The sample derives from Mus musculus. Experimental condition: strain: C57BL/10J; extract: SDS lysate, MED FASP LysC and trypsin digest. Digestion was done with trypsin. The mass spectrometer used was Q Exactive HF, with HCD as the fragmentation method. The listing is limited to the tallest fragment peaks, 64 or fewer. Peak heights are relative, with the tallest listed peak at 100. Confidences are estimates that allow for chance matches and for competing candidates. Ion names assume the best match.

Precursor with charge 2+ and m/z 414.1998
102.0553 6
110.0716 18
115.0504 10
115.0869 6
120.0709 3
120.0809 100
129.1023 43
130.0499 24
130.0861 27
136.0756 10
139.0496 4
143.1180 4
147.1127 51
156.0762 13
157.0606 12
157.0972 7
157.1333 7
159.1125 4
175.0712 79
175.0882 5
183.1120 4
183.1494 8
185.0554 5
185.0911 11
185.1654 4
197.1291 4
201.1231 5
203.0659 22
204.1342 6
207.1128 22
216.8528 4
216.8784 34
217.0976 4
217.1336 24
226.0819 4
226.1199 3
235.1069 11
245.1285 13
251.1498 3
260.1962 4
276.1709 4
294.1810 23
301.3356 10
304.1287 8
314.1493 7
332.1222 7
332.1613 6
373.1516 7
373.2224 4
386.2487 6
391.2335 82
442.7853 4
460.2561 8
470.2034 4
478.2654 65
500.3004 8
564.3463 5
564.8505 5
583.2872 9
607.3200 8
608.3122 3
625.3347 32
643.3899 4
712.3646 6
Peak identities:
y1: 147.11
y2: 294.18
y3: 391.23
y4: 478.27
y5: 625.33
y6: 712.36
b2: 203.07
y1-H2O: 129.10
y1-NH3: 130.09
y2-H2O: 276.17
y3-H2O: 373.22
y4-H2O: 460.26
y5-H2O: 607.32
y5-NH3: 608.31
b2-H2O: 185.06
b3-H2O: 332.12
a2: 175.07
SP-CO internal: 157.10
SP internal: 185.09
SF-CO internal: 207.11
SF-H2O internal: 217.10
PF-CO internal: 217.13
SF internal: 235.11
PF internal: 245.13
FSP-H2O internal: 314.15
FSP internal: 332.16
imm. F: 120.08
Plausible peptides:
* DSFSPFK	confident, 99%
Mods: none | Molecular formula: C39H54N8O12 | Theoretical neutral mass: 826.3861 Da | Intensity explained: 71% | Protein: Autophagy-related protein 2 homolog B (Atg2b, Q80XK6) | Taxon: Mus musculus | Neutral mass: 826.385 Da